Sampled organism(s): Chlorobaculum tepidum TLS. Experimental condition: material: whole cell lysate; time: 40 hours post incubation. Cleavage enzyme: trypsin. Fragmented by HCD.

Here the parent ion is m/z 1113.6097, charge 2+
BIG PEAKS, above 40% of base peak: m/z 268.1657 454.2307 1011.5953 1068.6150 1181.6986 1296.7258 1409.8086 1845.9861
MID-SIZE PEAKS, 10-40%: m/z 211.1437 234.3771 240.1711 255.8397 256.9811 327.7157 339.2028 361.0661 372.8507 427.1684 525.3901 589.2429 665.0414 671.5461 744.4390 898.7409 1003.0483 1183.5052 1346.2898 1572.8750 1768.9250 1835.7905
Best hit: LPGIADSYLDLGPLGGLLSAQR (prob. 0.90)
Modified residues: none; Formula: C100H164N26O31; Theoretical neutral mass: 2225.2056 Da; Share of listed intensity explained: 60%; Cleavages seen: 10 of 21; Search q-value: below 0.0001; Protein match: Probable molybdenum cofactor guanylyltransferase (mobBA, Q8KCT0); Location: 240-261; Species: Chlorobaculum tepidum; Measured neutral mass: 2225.205 Da
Matched peaks: 744.4390 -> y7, 1011.5953 -> y10, 1068.6150 -> y11, 1181.6986 -> y12, 1296.7258 -> y13, 1409.8086 -> y14, 1572.8750 -> y15, 1845.9861 -> y18, 211.1437 -> b2, 268.1657 -> b3, 240.1711 -> a3, 339.2028 -> int(PGIA), 454.2307 -> int(PGIAD)